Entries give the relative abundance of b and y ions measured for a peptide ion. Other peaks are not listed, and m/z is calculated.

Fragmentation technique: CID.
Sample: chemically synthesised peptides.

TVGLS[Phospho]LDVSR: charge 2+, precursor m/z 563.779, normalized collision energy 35
175.119;0.130 (y(1)) | 201.123;0.330 (b(2)) | 258.145;0.140 (b(3)) | 262.151;0.140 (y(2)) | 295.169;0.040 (y(5)++) |
361.219;0.230 (y(3)) | 371.229;0.100 (b(4)) | 378.668;0.010 (y(6)++) | 435.210;0.100 (y(7)++) | 463.721;0.270 (y(8)++) |
476.246;0.350 (y(4)) | 513.255;0.180 (y(9)++) | 538.227;0.110 (b(5)) | 589.330;0.130 (y(5)) | 651.311;0.040 (b(6)) |
756.329;0.340 (y(6)) | 766.338;0.070 (b(7)) | 865.407;0.060 (b(8)) | 869.413;0.050 (y(7)) | 926.434;1.000 (y(8)) |
952.439;0.020 (b(9))

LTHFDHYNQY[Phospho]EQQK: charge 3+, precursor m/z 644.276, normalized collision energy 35
202.119;0.025 (y(3)++) | 215.139;0.075 (b(2)) | 250.137;0.050 (b(4)++) | 275.171;0.025 (y(2)) | 352.198;0.100 (b(3)) |
376.180;0.075 (b(6)++) | 388.155;0.075 (y(5)++) | 403.230;0.075 (y(3)) | 452.184;0.175 (y(6)++) | 457.711;0.275 (b(7)++) |
499.266;0.050 (b(4)) | 509.206;0.150 (y(7)++) | 514.733;0.375 (b(8)++) | 532.273;0.250 (y(4)) | 578.762;0.275 (b(9)++) |
590.737;0.600 (y(8)++) | 614.293;0.200 (b(5)) | 659.267;0.200 (y(9)++) | 700.277;0.200 (b(10)++) | 716.780;0.175 (y(10)++) |
751.352;0.275 (b(6)) | 764.798;0.225 (b(11)++) | 775.302;0.300 (y(5)) | 790.314;0.850 (y(11)++) | 828.828;0.100 (b(12)++) |
858.844;1.000 (y(12)++) | 892.857;0.150 (b(13)++) | 903.361;0.175 (y(6)) | 909.368;0.150 (y(13)++) | 914.416;0.100 (b(7)) |
1017.404;0.150 (y(7)) | 1028.458;0.575 (b(8)) | 1156.517;0.075 (b(9)) | 1180.467;0.025 (y(8)) | 1528.589;0.025 (b(11))

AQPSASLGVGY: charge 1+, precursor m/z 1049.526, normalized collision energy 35
455.225;0.020 (b(5)) | 508.277;0.030 (y(5)) | 542.257;0.030 (b(6)) | 595.309;0.060 (y(6)) | 655.341;0.170 (b(7)) |
666.346;0.020 (y(7)) | 712.362;0.110 (b(8)) | 811.431;0.890 (b(9)) | 850.430;1.000 (y(9)) | 868.452;0.240 (b(10))

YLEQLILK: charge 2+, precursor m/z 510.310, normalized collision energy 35
147.113;0.030 (y(1)) | 260.197;0.110 (y(2)) | 277.155;0.280 (b(2)) | 372.237;0.020 (y(6)++) | 373.281;0.070 (y(3)) |
406.197;0.190 (b(3)) | 428.779;0.030 (y(7)++) | 486.365;0.090 (y(4)) | 534.256;0.020 (b(4)) | 614.424;0.150 (y(5)) |
647.340;0.050 (b(5)) | 743.466;1.000 (y(6)) | 760.424;0.100 (b(6)) | 856.550;0.080 (y(7)) | 873.508;0.080 (b(7))

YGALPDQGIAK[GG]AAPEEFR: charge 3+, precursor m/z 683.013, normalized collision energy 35
221.092;0.060 (b(2)) | 292.129;0.120 (b(3)) | 322.187;0.040 (y(2)) | 339.166;0.020 (y(5)++) | 405.213;0.070 (b(4)) |
451.230;0.030 (y(3)) | 531.272;0.040 (y(8)++) | 566.791;0.030 (y(9)++) | 617.293;0.020 (b(6)) | 650.338;0.010 (b(12)++) |
651.844;0.010 (y(11)++) | 677.325;0.110 (y(5)) | 715.873;0.010 (y(12)++) | 745.352;0.010 (b(7)) | 748.362;0.070 (y(6)) |
773.386;0.010 (y(13)++) | 819.400;0.050 (y(7)) | 821.913;1.000 (y(14)++) | 863.426;0.010 (b(16)++) | 878.455;0.060 (y(15)++) |
913.973;0.050 (y(16)++) | 915.457;0.050 (b(9)) | 942.484;0.020 (y(17)++) | 986.494;0.030 (b(10))

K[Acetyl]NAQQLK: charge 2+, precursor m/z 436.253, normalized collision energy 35
147.113;0.410 (y(1)) | 242.629;0.240 (b(4)++) | 260.197;0.260 (y(2)) | 285.156;0.510 (b(2)) | 294.179;0.090 (y(5)++) |
306.659;0.060 (b(5)++) | 351.201;0.160 (y(6)++) | 356.193;0.430 (b(3)) | 363.201;0.210 (b(6)++) | 388.255;0.440 (y(3)) |
484.251;0.260 (b(4)) | 516.314;0.570 (y(4)) | 587.351;1.000 (y(5)) | 612.310;0.300 (b(5)) | 701.394;0.360 (y(6)) |
725.394;0.360 (b(6))

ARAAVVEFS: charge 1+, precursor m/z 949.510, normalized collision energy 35
370.220;0.030 (b(4)) | 469.288;0.070 (b(5)) | 568.357;0.100 (b(6)) | 697.399;1.000 (b(7)) | 844.468;0.670 (b(8)) |
878.473;0.020 (y(8))

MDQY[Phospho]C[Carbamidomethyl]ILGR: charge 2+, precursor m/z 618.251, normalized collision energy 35
175.119;0.020 (y(1)) | 232.140;1.000 (y(2)) | 247.075;0.090 (b(2)) | 345.224;0.740 (y(3)) | 375.133;0.170 (b(3)) |
458.309;0.240 (y(4)) | 495.217;1.000 (y(7)++) | 552.731;0.530 (y(8)++) | 778.194;0.100 (b(5)) | 861.369;0.780 (y(6)) |
891.278;0.290 (b(6)) | 989.427;0.170 (y(7)) | 1004.362;0.750 (b(7)) | 1061.383;0.090 (b(8)) | 1104.454;0.190 (y(8))

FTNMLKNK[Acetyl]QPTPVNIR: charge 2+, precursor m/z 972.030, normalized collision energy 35
288.203;0.010 (y(2)) | 363.166;0.050 (b(3)) | 402.246;0.060 (y(3)) | 494.207;0.040 (b(4)) | 598.367;0.360 (y(5)) |
607.291;0.070 (b(5)) | 668.888;0.090 (y(11)++) | 699.415;0.050 (y(6)) | 725.430;0.050 (y(12)++) | 735.386;0.020 (b(6)) |
771.411;0.020 (b(13)++) | 790.951;0.060 (y(13)++) | 796.468;1.000 (y(7)) | 847.972;0.110 (y(14)++) | 849.429;0.100 (b(7)) |
898.496;0.050 (y(15)++) | 924.526;0.360 (y(8)) | 1019.534;0.160 (b(8)) | 1094.632;0.320 (y(9)) | 1147.593;0.320 (b(9)) |
1208.675;0.720 (y(10)) | 1244.646;0.020 (b(10)) | 1336.770;0.280 (y(11)) | 1345.693;0.130 (b(11)) | 1449.854;0.080 (y(12)) |
1541.814;0.060 (b(13)) | 1580.894;0.010 (y(13)) | 1655.857;0.010 (b(14)) | 1768.941;0.090 (b(15))

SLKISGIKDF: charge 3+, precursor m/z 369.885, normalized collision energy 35
166.086;0.070 (y(1)) | 201.123;0.120 (b(2)) | 205.108;0.020 (y(3)++) | 261.650;0.040 (y(4)++) | 265.171;0.060 (b(5)++) |
290.160;0.040 (y(5)++) | 293.682;0.030 (b(6)++) | 329.218;0.030 (b(3)) | 333.676;0.120 (y(6)++) | 350.224;0.020 (b(7)++) |
409.208;0.160 (y(3)) | 442.302;0.050 (b(4)) | 454.266;1.000 (y(8)++) | 471.785;0.130 (b(9)++) | 510.808;0.130 (y(9)++) |
522.292;0.050 (y(4)) | 529.334;0.050 (b(5)) | 579.314;0.100 (y(5)) | 586.356;0.060 (b(6)) | 666.346;0.020 (y(6))

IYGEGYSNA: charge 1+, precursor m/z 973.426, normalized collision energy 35
291.130;0.020 (y(3)) | 334.176;0.010 (b(3)) | 454.193;0.060 (y(4)) | 463.219;0.040 (b(4)) | 511.215;0.160 (y(5)) |
520.240;0.070 (b(5)) | 640.257;0.130 (y(6)) | 683.304;0.510 (b(6)) | 697.279;1.000 (y(7)) | 770.336;0.160 (b(7)) |
860.342;0.210 (y(8)) | 884.378;0.640 (b(8))

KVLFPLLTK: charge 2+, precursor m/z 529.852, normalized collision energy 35
228.171;0.070 (b(2)) | 248.160;0.060 (y(2)) | 341.255;0.050 (b(3)) | 361.245;0.030 (y(3)) | 474.329;0.010 (y(4)) |
488.323;0.090 (b(4)) | 571.381;0.310 (y(5)) | 698.460;0.030 (b(6)) | 718.450;0.320 (y(6)) | 811.544;0.100 (b(7)) |
831.534;1.000 (y(7)) | 912.592;0.070 (b(8)) | 930.602;0.650 (y(8))